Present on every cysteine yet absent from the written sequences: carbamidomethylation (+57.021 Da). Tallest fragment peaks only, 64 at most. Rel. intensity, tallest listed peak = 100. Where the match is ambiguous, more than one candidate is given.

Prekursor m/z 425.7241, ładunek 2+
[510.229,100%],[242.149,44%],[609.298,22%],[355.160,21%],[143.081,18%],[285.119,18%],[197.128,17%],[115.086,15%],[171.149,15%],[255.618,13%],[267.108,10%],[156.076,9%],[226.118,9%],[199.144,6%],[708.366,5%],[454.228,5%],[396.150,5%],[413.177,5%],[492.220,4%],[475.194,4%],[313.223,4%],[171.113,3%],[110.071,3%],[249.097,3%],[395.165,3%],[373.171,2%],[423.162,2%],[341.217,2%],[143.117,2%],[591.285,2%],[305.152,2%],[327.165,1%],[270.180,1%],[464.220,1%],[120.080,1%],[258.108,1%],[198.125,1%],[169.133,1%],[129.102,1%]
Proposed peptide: AAVVPQEH - confident
Mods: none; Cleavages seen: 6 of 7; Order taken from the database: none
Explained peaks:
510.229: y4+
242.149: b3+
609.298: y5+
355.160: PQE internal
143.081: b2+
285.119: y2+
197.128: VP internal
115.086: a2+
171.149: VV-CO internal
255.618: y4++
267.108: y2-H2O+
156.076: y1+
226.118: PQ internal
199.144: VV internal
708.366: y6+
454.228: VPQE internal
396.150: y3-NH3+
413.177: y3+
492.220: y4-H2O+
313.223: a4+
171.113: AV internal
110.071: Imm-H
395.165: y3-H2O+
341.217: b4+
143.117: AV-CO internal
591.285: y5-H2O+
305.152: y5++
270.180: AVV internal
258.108: QE internal
198.125: PQ-CO internal
169.133: VP-CO internal

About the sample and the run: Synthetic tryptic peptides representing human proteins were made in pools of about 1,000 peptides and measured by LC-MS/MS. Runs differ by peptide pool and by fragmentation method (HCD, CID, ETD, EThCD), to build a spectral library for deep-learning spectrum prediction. Sample details: run type: standard; material: synthetic tryptic peptide pool. The spectra come from Orbitrap Fusion ETD, and fragmentation was by HCD. Sample: chemically synthesised peptides.